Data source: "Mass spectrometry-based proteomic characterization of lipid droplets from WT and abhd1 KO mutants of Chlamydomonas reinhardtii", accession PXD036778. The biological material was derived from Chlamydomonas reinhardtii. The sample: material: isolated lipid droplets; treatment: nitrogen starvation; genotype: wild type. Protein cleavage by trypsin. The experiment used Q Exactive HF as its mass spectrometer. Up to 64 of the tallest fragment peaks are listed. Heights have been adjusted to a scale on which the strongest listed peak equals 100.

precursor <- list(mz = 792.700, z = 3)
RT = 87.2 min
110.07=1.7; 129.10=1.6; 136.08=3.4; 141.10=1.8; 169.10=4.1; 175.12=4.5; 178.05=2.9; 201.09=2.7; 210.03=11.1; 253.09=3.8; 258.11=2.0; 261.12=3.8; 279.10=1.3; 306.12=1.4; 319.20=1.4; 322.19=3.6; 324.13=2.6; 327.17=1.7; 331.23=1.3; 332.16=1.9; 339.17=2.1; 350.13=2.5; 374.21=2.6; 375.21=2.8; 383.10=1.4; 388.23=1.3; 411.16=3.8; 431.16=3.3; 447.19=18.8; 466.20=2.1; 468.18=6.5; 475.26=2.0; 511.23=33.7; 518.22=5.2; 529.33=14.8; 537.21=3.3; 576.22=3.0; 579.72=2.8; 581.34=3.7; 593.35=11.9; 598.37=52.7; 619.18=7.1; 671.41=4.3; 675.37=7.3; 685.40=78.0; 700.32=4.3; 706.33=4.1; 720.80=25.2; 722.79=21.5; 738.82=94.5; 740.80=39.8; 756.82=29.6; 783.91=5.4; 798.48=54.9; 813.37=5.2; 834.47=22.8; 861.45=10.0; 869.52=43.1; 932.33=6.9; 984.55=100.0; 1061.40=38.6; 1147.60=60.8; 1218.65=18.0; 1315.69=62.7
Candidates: {"HDASGC(triox)KGGAEPAYDALSPLAAAR": 0.90}
Modifications: trioxidation on C6; Theoretical neutral mass: 2375.0812 Da; Matched intensity: 60%; Bond coverage: 16 of 23; From protein: protein-S-isoprenylcysteine alpha-carbonyl methylesterase (CHLRE_02g119050v5, A0A2K3E3N0); Residues: 398-421; Protein's organism: Chlamydomonas reinhardtii; Precursor neutral mass: 2375.078 Da; Residues the ladder does not order: H1-D2, K7-G9, A10-E11, P19-L20
Ion assignments: {"H immonium": 110.07, "Y immonium": 136.08, "internal PA-CO": 141.10, "internal PA": 169.10, "y1": 175.12, "internal AE": 201.09, "b2": 253.09, "internal GAE": 258.11, "internal YD": 279.10, "b3-H2O": 306.12, "b3": 324.13, "internal AYD": 350.13, "y4": 388.23, "b4": 411.16, "b9++": 431.16, "internal PAYD": 447.19, "b5": 468.18, "b12++": 579.72, "y6-NH3": 581.34, "y6": 598.37, "b6": 619.18, "y7": 685.40, "y8": 798.48, "y9": 869.52, "y10": 984.55, "b11": 1061.40, "y11": 1147.60, "y12": 1218.65, "y13": 1315.69}